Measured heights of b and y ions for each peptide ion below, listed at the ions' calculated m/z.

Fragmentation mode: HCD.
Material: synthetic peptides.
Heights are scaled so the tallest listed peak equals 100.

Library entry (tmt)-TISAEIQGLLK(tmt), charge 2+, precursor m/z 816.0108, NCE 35
1. 331.218 = 71 b1
2. 376.276 = 100 y1
3. 444.302 = 57 b2
4. 489.360 = 50 y2
5. 531.334 = 36 b3
6. 602.371 = 21 b4
7. 602.444 = 7 y3
8. 659.465 = 57 y4
9. 731.414 = 79 b5
10. 787.524 = 43 y5
11. 844.498 = 36 b6
12. 900.608 = 29 y6
13. 972.556 = 21 b7
14. 1100.688 = 14 y8
15. 1142.662 = 14 b9
16. 1187.720 = 21 y9
17. 1255.746 = 7 b10
18. 1300.804 = 7 y10

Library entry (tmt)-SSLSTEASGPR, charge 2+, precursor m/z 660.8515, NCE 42
1. 175.119 = 41 y1
2. 272.172 = 27 y2
3. 317.202 = 60 b1
4. 329.193 = 27 y3
5. 404.234 = 70 b2
6. 416.225 = 23 y4
7. 487.262 = 100 y5
8. 517.318 = 51 b3
9. 604.350 = 53 b4
10. 616.305 = 14 y6
11. 705.398 = 42 b5
12. 717.353 = 14 y7
13. 804.385 = 32 y8
14. 834.441 = 78 b6
15. 905.478 = 34 b7
16. 917.469 = 16 y9
17. 992.510 = 18 b8
18. 1004.501 = 33 y10
19. 1049.531 = 12 b9
20. 1146.584 = 16 b10

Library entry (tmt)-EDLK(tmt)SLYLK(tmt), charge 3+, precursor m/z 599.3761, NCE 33
1. 359.213 = 12 b1
2. 376.276 = 19 y1
3. 472.794 = 30 b4++
4. 474.240 = 63 b2
5. 489.360 = 25 y2
6. 516.310 = 25 b5++
7. 572.853 = 53 b6++
8. 587.324 = 5 b3
9. 605.402 = 12 y6++
10. 652.423 = 32 y3
11. 654.384 = 39 b7++
12. 661.944 = 100 y7++
13. 710.926 = 21 b8++
14. 719.458 = 18 y8++
15. 765.507 = 7 y4
16. 852.539 = 11 y5

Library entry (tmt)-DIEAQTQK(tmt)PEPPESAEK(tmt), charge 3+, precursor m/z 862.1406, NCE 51
1. 345.197 = 100 b1
2. 376.276 = 21 y1
3. 458.281 = 26 b2
4. 505.318 = 8 y2
5. 576.355 = 5 y3
6. 587.324 = 56 b3
7. 658.361 = 24 b4
8. 663.387 = 10 y4
9. 786.419 = 16 b5
10. 792.430 = 3 y5
11. 887.467 = 4 b6
12. 889.483 = 7 y6
13. 986.536 = 5 y7
14. 1015.526 = 2 b7

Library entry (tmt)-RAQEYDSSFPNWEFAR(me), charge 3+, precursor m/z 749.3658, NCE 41
1. 189.135 = 85 y1
2. 193.639 = 6 b1++
3. 260.172 = 16 y2
4. 293.187 = 9 b3++
5. 357.708 = 32 b4++
6. 386.271 = 17 b1
7. 407.240 = 44 y3
8. 439.240 = 8 b5++
9. 457.308 = 13 b2
10. 496.754 = 100 b6++
11. 536.283 = 31 y4
12. 540.270 = 26 b7++
13. 540.767 = 32 y8++
14. 583.786 = 16 b8++
15. 584.283 = 28 y9++
16. 585.367 = 12 b3
17. 714.410 = 15 b4
18. 722.362 = 32 y5
19. 836.405 = 37 y6
20. 877.473 = 4 b5
21. 933.458 = 46 y7
22. 992.500 = 30 b6
23. 1079.532 = 4 b7
24. 1080.526 = 9 y8
25. 1166.564 = 9 b8
26. 1167.558 = 19 y9

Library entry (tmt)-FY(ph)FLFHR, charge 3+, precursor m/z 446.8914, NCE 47
1. 156.593 = 8 y2++
2. 175.119 = 62 y1
3. 312.178 = 27 y2
4. 377.239 = 100 b1
5. 459.246 = 26 y3
6. 572.330 = 5 y4
7. 620.268 = 36 b2
8. 767.337 = 3 b3

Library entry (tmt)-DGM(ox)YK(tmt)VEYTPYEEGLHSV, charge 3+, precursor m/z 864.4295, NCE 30
1. 205.118 = 7 y2
2. 342.177 = 100 y3
3. 345.197 = 40 b1
4. 402.219 = 4 b2
5. 455.261 = 4 y4
6. 512.283 = 13 y5
7. 535.291 = 12 b5++
8. 549.254 = 4 b3
9. 584.825 = 17 b6++
10. 641.325 = 8 y6
11. 649.347 = 31 b7++
12. 730.878 = 34 b8++
13. 781.402 = 94 b9++
14. 829.929 = 4 b10++
15. 911.460 = 26 b11++
16. 975.982 = 28 b12++
17. 1030.484 = 15 y9
18. 1040.503 = 25 b13++
19. 1069.014 = 74 b14++
20. 1125.556 = 40 b15++
21. 1561.797 = 3 b9

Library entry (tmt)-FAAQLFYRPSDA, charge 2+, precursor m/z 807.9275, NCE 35
1. 205.082 = 4 y2
2. 292.114 = 8 y3
3. 389.167 = 57 y4
4. 448.276 = 61 b2
5. 519.313 = 47 b3
6. 545.268 = 12 y5
7. 613.848 = 69 b8++
8. 647.371 = 91 b4
9. 708.331 = 12 y6
10. 760.456 = 80 b5
11. 763.404 = 100 b11++
12. 855.400 = 17 y7
13. 907.524 = 49 b6
14. 968.484 = 18 y8
15. 1070.587 = 14 b7
16. 1096.542 = 22 y9
17. 1167.579 = 25 y10

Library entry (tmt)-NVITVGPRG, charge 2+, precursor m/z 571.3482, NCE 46
1. 329.193 = 14 y3
2. 344.213 = 100 b1
3. 386.215 = 19 y4
4. 443.282 = 92 b2
5. 485.283 = 16 y5
6. 556.366 = 62 b3
7. 586.331 = 19 y6
8. 657.413 = 62 b4
9. 699.415 = 18 y7
10. 756.482 = 5 b5
11. 798.483 = 10 y8
12. 813.503 = 14 b6